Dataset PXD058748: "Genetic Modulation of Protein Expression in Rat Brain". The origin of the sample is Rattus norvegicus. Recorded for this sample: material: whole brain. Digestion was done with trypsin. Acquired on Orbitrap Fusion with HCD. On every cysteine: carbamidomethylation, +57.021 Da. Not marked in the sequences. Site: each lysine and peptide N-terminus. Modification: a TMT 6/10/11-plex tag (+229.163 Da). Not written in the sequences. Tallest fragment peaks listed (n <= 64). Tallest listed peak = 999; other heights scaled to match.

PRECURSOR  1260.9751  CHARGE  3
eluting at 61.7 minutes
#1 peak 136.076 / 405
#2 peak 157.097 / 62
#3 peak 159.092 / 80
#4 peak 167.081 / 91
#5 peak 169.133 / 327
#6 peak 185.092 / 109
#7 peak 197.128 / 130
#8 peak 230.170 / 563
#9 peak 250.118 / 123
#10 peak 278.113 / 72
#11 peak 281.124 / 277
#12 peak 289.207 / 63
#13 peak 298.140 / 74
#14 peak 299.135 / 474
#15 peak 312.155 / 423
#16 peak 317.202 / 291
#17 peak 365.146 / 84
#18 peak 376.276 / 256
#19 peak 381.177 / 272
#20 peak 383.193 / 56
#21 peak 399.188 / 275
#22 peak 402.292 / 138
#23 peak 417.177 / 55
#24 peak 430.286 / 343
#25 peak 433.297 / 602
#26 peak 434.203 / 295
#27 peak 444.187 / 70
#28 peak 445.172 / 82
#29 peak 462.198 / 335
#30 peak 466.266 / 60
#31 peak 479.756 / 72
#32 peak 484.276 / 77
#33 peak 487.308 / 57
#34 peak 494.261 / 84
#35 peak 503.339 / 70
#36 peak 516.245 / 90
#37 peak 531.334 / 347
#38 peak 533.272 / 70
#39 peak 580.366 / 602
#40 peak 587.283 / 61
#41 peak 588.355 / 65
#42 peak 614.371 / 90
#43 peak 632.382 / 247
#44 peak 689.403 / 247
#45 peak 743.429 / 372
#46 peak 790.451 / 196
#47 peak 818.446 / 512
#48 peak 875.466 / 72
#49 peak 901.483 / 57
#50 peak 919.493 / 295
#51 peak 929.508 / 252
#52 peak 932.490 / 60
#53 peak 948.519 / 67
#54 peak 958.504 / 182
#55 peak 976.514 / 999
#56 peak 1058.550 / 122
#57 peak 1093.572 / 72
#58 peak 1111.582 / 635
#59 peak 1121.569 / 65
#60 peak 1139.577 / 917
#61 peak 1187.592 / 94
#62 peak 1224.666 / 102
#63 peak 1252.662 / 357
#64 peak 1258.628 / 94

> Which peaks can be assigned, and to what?
976.514: b8, 1139.577: b9, 1111.582: a9, 580.366: y3, 433.297: y2, 230.170: whole tag, 818.446: b6, 299.135: PSN internal, 312.155: PVD internal, 136.076: imm. Y, 743.429: y4, 1252.662: b10, 531.334: b3, 430.286: b2, 462.198: PSNY internal, 169.133: PV-CO internal, 919.493: b7, 317.202: b1, 281.124: PSN-H2O internal, 399.188: PVDS internal, 376.276: y1, 929.508: y5, 632.382: b4, 689.403: b5, 790.451: a6, 958.504: b8-H2O, 402.292: a2, 197.128: PV internal, 250.118: NY-CO internal, 1058.550: y6, 185.092: PS internal, 1224.666: a10, 1187.592: y7, 1258.628: y8, 167.081: PS-H2O internal, 614.371: b4-H2O, 365.146: SNY internal, 445.172: EEW internal, 159.092: imm. W, 278.113: NY internal, 503.339: a3, 948.519: a8, 1121.569: b9-H2O, 289.207: a1, 157.097: PS-CO internal, 901.483: b7-H2O, 383.193: APVD internal

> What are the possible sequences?
SLTTGETGYIPSNYVAPVDSIQAEEWYFGK
Match probability: 0.99

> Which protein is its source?
Tyrosine-protein kinase Fyn (Fyn, Q62844), residues 124 to 153.

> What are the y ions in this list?
y1, y2, y3, y4, y5, y6, y7 and y8.